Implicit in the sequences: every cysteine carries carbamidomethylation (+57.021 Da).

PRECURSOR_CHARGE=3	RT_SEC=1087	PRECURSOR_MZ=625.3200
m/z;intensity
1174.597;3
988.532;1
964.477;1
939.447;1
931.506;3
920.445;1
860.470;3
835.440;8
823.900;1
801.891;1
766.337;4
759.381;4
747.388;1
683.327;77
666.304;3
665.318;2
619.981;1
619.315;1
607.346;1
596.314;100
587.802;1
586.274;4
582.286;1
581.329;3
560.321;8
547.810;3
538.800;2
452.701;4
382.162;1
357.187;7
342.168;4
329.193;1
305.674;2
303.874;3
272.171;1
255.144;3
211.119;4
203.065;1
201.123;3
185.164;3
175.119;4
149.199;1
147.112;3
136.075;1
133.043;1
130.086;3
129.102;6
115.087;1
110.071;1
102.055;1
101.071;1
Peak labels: [(101.071, "imm(Q)"), (102.055, "imm(E)"), (133.043, "imm(C(cam))"), (175.119, "y1"), (211.119, "b2-NH3"), (255.144, "y2-NH3"), (272.171, "y2"), (305.674, "b5²⁺"), (329.193, "a3"), (342.168, "y6²⁺"), (357.187, "b3"), (538.800, "b10²⁺"), (582.286, "internal-PGLAQD"), (586.274, "y5"), (587.802, "b11-NH3²⁺"), (596.314, "b11²⁺"), (619.315, "prec-H2O³⁺"), (666.304, "y6-NH3"), (683.327, "y6"), (747.388, "b7-NH3"), (759.381, "y14²⁺"), (801.891, "b15²⁺"), (823.900, "y15²⁺"), (860.470, "b8-NH3"), (931.506, "b9-NH3"), (1174.597, "b11-NH3")]
Possible peptides:
#1 AREPRPGLAQDPPGCPR (almost certain, 99%)
Error: +0.3 ppm
Share of listed intensity explained: 78%
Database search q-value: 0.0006
Protein match: Tyrosine-protein phosphatase non-receptor type 21 (PTPN21, Q16825)
Species: Homo sapiens

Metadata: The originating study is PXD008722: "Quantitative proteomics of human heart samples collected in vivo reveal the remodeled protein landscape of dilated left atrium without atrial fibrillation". In terms of species, the sample is from Homo sapiens. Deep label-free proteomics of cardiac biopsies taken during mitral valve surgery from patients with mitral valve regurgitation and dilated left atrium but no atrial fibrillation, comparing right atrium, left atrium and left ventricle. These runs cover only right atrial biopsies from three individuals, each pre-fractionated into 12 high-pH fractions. Sample details: material: right atrium biopsy; clinical group: mitral valve regurgitation; fraction: 11. The protease here was trypsin. Fragmentation by HCD; spectra measured on Q Exactive.